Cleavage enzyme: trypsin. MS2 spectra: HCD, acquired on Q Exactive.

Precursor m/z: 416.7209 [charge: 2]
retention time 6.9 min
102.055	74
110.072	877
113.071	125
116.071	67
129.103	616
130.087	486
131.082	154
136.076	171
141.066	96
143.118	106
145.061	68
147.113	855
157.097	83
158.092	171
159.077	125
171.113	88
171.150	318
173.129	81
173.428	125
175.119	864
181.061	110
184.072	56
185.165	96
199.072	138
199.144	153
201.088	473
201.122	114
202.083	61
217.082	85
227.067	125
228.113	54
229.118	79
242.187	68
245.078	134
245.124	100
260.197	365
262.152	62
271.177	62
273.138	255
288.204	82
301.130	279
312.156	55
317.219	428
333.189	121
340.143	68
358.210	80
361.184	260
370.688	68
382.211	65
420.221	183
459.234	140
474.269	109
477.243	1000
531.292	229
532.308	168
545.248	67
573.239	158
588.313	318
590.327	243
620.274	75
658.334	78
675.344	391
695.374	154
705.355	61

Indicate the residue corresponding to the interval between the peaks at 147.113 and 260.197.
Observed 113.084, residue mass 113.084, matched to leucine or isoleucine (L/I).

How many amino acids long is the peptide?
It contains 8 residues.

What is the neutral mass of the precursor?
831.427 Da; that is (m/z − 1.00728) times 2.

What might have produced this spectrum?
1. HYSGAGLK: 99%

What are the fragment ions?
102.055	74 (unknown)
110.072	877 (Imm-H)
113.071	125 (unknown)
116.071	67 (unknown)
129.103	616 (y1-H2O+)
130.087	486 (y1-NH3+)
131.082	154 (unknown)
136.076	171 (Imm-Y)
141.066	96 (unknown)
143.118	106 (unknown)
145.061	68 (unknown)
147.113	855 (y1+)
157.097	83 (unknown)
158.092	171 (unknown)
159.077	125 (unknown)
171.113	88 (unknown)
171.150	318 (unknown)
173.129	81 (unknown)
173.428	125 (unknown)
175.119	864 (unknown)
181.061	110 (unknown)
184.072	56 (unknown)
185.165	96 (unknown)
199.072	138 (unknown)
199.144	153 (unknown)
201.088	473 (unknown)
201.122	114 (unknown)
202.083	61 (unknown)
217.082	85 (unknown)
227.067	125 (unknown)
228.113	54 (unknown)
229.118	79 (unknown)
242.187	68 (y2-H2O+)
245.078	134 (unknown)
245.124	100 (unknown)
260.197	365 (y2+)
262.152	62 (unknown)
271.177	62 (unknown)
273.138	255 (a2+)
288.204	82 (unknown)
301.130	279 (b2+)
312.156	55 (unknown)
317.219	428 (y3+)
333.189	121 (unknown)
340.143	68 (unknown)
358.210	80 (unknown)
361.184	260 (unknown)
370.688	68 (unknown)
382.211	65 (unknown)
420.221	183 (unknown)
459.234	140 (unknown)
474.269	109 (unknown)
477.243	1000 (unknown)
531.292	229 (unknown)
532.308	168 (y6+)
545.248	67 (a6+)
573.239	158 (b6+)
588.313	318 (unknown)
590.327	243 (unknown)
620.274	75 (unknown)
658.334	78 (unknown)
675.344	391 (unknown)
695.374	154 (y7+)
705.355	61 (unknown)